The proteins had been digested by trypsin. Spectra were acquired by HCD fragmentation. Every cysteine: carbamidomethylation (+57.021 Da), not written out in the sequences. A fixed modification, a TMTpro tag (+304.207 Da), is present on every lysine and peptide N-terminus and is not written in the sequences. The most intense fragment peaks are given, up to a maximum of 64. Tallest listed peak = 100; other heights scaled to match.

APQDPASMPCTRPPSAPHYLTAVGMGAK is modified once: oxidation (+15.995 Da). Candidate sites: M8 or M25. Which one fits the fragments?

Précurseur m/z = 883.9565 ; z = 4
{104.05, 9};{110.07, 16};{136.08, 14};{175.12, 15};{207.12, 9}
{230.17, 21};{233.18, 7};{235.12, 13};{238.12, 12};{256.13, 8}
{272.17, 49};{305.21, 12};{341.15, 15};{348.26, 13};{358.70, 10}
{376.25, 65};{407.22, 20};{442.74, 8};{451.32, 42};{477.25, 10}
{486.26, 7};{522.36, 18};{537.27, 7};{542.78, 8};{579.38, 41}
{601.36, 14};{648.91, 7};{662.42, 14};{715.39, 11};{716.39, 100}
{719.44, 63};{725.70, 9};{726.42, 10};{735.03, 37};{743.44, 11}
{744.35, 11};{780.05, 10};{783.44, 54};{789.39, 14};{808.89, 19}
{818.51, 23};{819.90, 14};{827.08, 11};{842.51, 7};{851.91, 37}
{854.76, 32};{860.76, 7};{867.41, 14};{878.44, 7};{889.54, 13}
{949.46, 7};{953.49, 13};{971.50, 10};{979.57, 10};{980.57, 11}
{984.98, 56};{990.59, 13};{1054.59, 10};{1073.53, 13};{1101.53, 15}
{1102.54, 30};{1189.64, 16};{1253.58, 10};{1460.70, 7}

Position of the modification: M25. Written out: APQDPASMPCTRPPSAPHYLTAVGM(+15.99)GAK. Agreement with b18+++ at 735.03, y5 at 783.44 and b16++ at 984.98 is found for M25 but not for M8.

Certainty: 0.99
Annotation: 104.05 = imm M, 110.07 = imm H, 136.08 = imm Y, 207.12 = int(PH-CO), 235.12 = int(PH), 238.12 = int(PAS-H2O), 256.13 = int(PAS), 305.21 = whole tag, 341.15 = int(PQD), 348.26 = a1, 376.25 = b1, 451.32 = y1, 522.36 = y2, 579.38 = y3, 601.36 = b3, 662.42 = y4-CH4SO, 716.39 = b4, 719.44 = y5-CH4SO, 726.42 = y4, 735.03 = b18+++, 783.44 = y5, 789.39 = b19+++, 808.89 = b12++, 818.51 = y6-CH4SO, 827.08 = b20+++, 860.76 = b21+++, 889.54 = y7-CH4SO, 949.46 = b15++, 953.49 = b7-H2O, 984.98 = b16++, 990.59 = y8-CH4SO, 1054.59 = y8, 1102.54 = b8